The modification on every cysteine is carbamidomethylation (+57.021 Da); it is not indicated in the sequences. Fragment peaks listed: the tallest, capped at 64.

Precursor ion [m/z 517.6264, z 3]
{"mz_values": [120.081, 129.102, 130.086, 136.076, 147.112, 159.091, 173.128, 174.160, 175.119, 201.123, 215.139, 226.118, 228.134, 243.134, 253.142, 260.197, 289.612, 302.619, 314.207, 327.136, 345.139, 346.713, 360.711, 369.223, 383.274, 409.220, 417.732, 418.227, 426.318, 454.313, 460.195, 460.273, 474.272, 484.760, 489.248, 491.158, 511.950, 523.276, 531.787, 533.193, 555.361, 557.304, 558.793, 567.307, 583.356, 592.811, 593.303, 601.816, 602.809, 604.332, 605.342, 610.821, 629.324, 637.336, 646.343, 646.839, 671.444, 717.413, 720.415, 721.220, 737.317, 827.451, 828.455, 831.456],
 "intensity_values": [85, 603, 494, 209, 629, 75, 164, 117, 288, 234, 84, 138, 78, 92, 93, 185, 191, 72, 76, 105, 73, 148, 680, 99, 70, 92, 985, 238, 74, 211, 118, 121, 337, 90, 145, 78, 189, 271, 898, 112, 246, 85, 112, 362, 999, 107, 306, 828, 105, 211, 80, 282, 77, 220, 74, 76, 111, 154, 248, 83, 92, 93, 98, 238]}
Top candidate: RLLGE[Methyl]HNLDASAIK (uncertain) or R[Methyl]LLGEHNLDASAIK (outside chance)
The fragments leave the site open.
Marked peaks for the first candidate: y1 (147.112), y2 (260.197), y6 (604.332), y7 (717.413), y8 (831.456), y9²⁺ (484.760), b3 (383.274), b5 (583.356), b6 (720.415), b6²⁺ (360.711), b7²⁺ (417.732), b8²⁺ (474.272), b9²⁺ (531.787), b10²⁺ (567.307), b11²⁺ (610.821), b12²⁺ (646.343), y1-H2O (129.102), y1-NH3 (130.086), y3-NH3 (314.207), y4-NH3²⁺ (201.123), b7-NH3²⁺ (409.220), b9-NH3²⁺ (523.276), b10-NH3²⁺ (558.793), b11-H2O²⁺ (601.816), b12-H2O²⁺ (637.336), a5 (555.361), p-NH3³⁺ (511.950), internal-NL (228.134), internal-DASA (345.139), b12²⁺ isotope (646.839)

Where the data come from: Proteins were proteolysed with trypsin. Spectra were recorded on Q Exactive using HCD fragmentation.